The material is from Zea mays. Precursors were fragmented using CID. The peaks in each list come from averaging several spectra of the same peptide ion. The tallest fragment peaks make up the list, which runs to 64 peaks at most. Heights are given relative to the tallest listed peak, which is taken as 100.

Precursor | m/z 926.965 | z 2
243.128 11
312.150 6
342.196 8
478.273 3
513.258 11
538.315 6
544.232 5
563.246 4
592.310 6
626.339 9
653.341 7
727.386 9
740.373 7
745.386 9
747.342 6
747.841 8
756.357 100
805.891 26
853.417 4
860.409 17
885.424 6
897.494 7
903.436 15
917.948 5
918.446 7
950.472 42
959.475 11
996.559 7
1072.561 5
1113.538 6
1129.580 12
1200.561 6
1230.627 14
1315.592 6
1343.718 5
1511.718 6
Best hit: LEVPVDSYPNFNFVGR
Reliability: 0.99
Chemical formula: C86H125N21O25; Theoretical neutral mass: 1851.9155 Da; Bond coverage: 9 of 15; Order not fixed by the main ion series: L1-E2, P4-V5, N10-F11, F13-R16
Peak annotations:
243.128 11 b2+
312.150 6 PVD internal
342.196 8 b3+
478.273 3 y4+
513.258 11 ?
538.315 6 b5+
544.232 5 ?
563.246 4 ?
592.310 6 y5+
626.339 9 ?
653.341 7 b6+
727.386 9 ?
740.373 7 b7+
745.386 9 ?
747.342 6 y13-H2O++
747.841 8 y13-NH3++
756.357 100 y13++
805.891 26 y14++
853.417 4 y7+
860.409 17 ?
885.424 6 b8-H2O+
897.494 7 ?
903.436 15 b8+
917.948 5 p-H2O++
918.446 7 p-NH3++
950.472 42 y8+
959.475 11 ?
996.559 7 ?
1072.561 5 ?
1113.538 6 y9+
1129.580 12 ?
1200.561 6 y10+
1230.627 14 ?
1315.592 6 y11+
1343.718 5 ?
1511.718 6 y13+